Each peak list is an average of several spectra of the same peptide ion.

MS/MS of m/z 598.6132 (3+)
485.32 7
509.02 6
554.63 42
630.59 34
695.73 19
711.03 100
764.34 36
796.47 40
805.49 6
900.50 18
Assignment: LRGT[+79.9663]ADVTHDLQEMK (prob. 50%); or LRGTADVT[+79.9663]HDLQEMK (prob. 10%); or something else (prob. 40%)
Ions assigned for the first candidate:
509.02: y13+++
630.59: b11++
796.47: b8-H3PO4+
900.50: y7+

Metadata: The sample was obtained from Plasmodium falciparum. Tandem mass spectra were obtained by CID. Fragment m/z values are accurate only to about 0.5.